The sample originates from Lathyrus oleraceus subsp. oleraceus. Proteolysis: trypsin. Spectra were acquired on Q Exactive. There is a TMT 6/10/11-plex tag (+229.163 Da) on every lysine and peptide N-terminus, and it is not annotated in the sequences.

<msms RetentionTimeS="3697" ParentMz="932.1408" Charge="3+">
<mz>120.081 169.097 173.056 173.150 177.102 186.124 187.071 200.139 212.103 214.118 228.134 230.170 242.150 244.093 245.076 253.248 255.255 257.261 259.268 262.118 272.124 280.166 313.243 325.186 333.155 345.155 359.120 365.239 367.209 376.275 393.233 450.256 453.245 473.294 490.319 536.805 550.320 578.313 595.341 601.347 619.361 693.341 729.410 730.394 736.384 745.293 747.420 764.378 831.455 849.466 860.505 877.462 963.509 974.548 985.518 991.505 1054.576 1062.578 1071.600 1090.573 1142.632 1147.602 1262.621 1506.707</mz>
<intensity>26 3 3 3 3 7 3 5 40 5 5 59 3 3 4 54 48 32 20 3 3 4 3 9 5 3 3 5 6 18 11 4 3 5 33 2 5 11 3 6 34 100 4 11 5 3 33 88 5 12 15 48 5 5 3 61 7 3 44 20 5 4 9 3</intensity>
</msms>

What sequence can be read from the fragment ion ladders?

Since the precursor at m/z 932.1408 has charge 3+, its neutral mass is 2793.401 Da.

y fragments, read from the C-terminus, starting with one water and one proton (19.018):
y1 376.275: +357.257 = K(+229.16)
y2 490.319: +114.044 = N
y3 619.361: +129.042 = E
y4 747.420: +128.059 = Q
y5 860.505: +113.085 = L/I
y6 974.548: +114.043 = N
y7 1071.600: +97.052 = P
y8 1142.632: +71.032 = A
Remainder from the last y ion to MH+: 1651.78 = a stretch that the mass alone does not identify

The b ladder begins at 1.007 (a proton) and is read from the N-terminus:
b1 393.233: +392.226 = Y with the terminal +229.16
b2 450.256: +57.023 = G
b3 578.313: +128.057 = Q
b4 693.341: +115.028 = D
b5 764.378: +71.037 = A
b6 877.462: +113.084 = L/I
b7 991.505: +114.043 = N
b8 1090.573: +99.068 = V
b9 1147.602: +57.029 = G
b10 1262.621: +115.019 = D

The complement of y 1142.632 lies 390.16 from b 1262.621: a stretch that the mass alone does not identify

Together the steps give YGQDALNVGD[390.16]APNLQENK, with each open stretch written as its mass. Mass does not tell L from I, so L stands for either.

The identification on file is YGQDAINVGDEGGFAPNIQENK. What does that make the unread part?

- EGGF: calculated 390.154, observed 390.16
The whole peptide comes to 2793.398 Da, against 2793.401 measured.

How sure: 0.99
Ion assignments:
imm. F: 120.08
internal AP: 169.10
internal GD: 173.06
internal NV-CO: 186.12
internal DA: 187.07
internal IN-CO: 200.14
internal PN: 212.10
internal NV: 214.12
internal IN: 228.13
whole tag: 230.17
internal IQ: 242.15
internal QD: 244.09
internal DE: 245.08
internal GGF: 262.12
internal VGD: 272.12
internal PNI: 325.19
internal GGFA: 333.16
internal GDEG: 359.12
a1+: 365.24
y1+: 376.28
b1+: 393.23
b2+: 450.26
internal PNIQ: 453.25
y2-NH3+: 473.29
y2+: 490.32
a3+: 550.32
b3+: 578.31
y3-H2O+: 601.35
y3+: 619.36
b4+: 693.34
y4-H2O+: 729.41
y4-NH3+: 730.39
a5+: 736.38
y4+: 747.42
b5+: 764.38
a6+: 849.47
y5+: 860.51
b6+: 877.46
a7+: 963.51
y6+: 974.55
b7+: 991.51
y7-NH3+: 1054.58
a8+: 1062.58
y7+: 1071.60
b8+: 1090.57
y8+: 1142.63
b9+: 1147.60
b10+: 1262.62